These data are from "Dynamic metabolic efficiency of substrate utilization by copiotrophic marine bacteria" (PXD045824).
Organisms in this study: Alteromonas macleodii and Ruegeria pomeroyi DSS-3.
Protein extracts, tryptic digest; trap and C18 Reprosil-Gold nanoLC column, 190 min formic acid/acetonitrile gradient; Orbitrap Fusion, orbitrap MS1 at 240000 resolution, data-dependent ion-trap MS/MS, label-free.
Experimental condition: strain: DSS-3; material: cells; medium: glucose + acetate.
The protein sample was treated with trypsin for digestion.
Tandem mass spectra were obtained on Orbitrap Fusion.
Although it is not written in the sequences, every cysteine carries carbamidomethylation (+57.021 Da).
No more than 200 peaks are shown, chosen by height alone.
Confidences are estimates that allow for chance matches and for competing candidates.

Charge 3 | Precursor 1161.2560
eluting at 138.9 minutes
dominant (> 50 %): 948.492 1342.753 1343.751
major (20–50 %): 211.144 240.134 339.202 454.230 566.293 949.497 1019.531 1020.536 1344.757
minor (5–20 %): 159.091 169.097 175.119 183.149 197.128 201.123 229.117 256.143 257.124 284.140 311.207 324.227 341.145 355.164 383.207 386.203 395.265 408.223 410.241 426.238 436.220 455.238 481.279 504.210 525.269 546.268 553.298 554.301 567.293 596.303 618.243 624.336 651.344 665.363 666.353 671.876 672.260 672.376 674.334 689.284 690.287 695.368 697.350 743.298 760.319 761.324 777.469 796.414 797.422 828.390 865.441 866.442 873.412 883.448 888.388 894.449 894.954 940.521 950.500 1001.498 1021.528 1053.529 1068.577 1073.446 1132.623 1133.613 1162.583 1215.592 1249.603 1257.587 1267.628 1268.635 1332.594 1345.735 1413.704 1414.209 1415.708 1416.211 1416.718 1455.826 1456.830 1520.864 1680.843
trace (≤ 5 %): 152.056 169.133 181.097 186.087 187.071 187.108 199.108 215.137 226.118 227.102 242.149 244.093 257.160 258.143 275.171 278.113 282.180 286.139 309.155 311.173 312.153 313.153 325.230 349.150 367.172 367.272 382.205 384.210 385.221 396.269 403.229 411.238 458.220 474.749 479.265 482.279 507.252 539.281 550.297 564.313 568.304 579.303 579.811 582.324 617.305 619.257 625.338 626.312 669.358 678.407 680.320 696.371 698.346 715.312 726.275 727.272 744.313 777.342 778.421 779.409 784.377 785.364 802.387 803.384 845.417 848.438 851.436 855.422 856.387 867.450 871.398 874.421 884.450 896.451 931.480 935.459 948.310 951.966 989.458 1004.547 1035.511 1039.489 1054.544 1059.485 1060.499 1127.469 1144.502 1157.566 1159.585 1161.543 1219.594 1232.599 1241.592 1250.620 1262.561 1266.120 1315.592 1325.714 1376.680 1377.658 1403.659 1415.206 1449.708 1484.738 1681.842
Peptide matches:
1. DVPAAVAATSPTWPENYNAAIPLIAPWVYQQK, 90%
Mods: none | Calculated monoisotopic mass: 3480.7718 Da | Precursor mass error: -7.4 ppm | Explained intensity: 66% | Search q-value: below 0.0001 | Organism: Ruegeria pomeroyi | Neutral mass: 3480.746 Da
Fragment assignments: y11 at 1342.753, y11 isotope at 1343.751, y7 at 948.492, y11 2nd isotope at 1344.757, y8 at 1019.531, y7 isotope at 949.497, internal IP at 211.144, y8 isotope at 1020.536, b5 at 454.230, internal PAA at 240.134, internal VPAA at 339.202, y4 at 566.293, internal IP-CO at 183.149, internal IPL at 324.227, b10-H2O at 865.441, internal AIPL at 395.265, internal PA at 169.097, internal PWV at 383.207, b6 at 553.298, internal PENYNA at 689.284, b7 at 624.336, b8 at 695.368, internal WP at 284.140, y9 at 1132.623, internal PEN at 341.145, internal PAAVA at 410.241, y5 at 665.363, internal PAAVAA at 481.279, b10-H2O isotope at 866.442, y11++ at 671.876, y4 isotope at 567.293, y7 2nd isotope at 950.500, b9 at 796.414, b5 isotope at 455.238, b13-H2O at 1249.603, b13 isotope at 1268.635, b10 at 883.448, y11++ isotope at 672.376, b6 isotope at 554.301, internal PENY at 504.210, b5-H2O at 436.220, y12 isotope at 1456.830, internal VP at 197.128, y12 at 1455.826, y3-NH3 at 386.203, internal WP-CO at 256.143, internal QQ at 257.124, internal PENYNA isotope at 690.287, internal PWVY at 546.268, b13 at 1267.628, b9 isotope at 797.422, internal PWVYQ at 674.334, immonium W at 159.091, y6 at 851.436, y3 at 403.229, y2 at 275.171, y7-NH3 at 931.480, internal PWVYQQ at 802.387, y2-H2O at 257.160, b7 isotope at 625.338, internal AIPL isotope at 396.269, y2-NH3 at 258.143, internal PE at 227.102, b8 isotope at 696.371, b9-H2O at 778.421, internal IPL isotope at 325.230, internal VP-CO at 169.133, internal PT-H2O at 181.097, internal NY at 278.113, internal AIP at 282.180, y11-NH3 at 1325.714, b10-H2O 2nd isotope at 867.450, internal NA at 186.087, internal EN at 244.093, y7++ at 474.749, internal PAAVAA isotope at 482.279, b10 isotope at 884.450, internal PWV isotope at 384.210, y3-H2O at 385.221, internal PT at 199.108, b3 at 312.153, internal AAV at 242.149, a2 at 187.108, internal TSP at 286.139, internal PWVYQQ isotope at 803.384, internal YNA at 349.150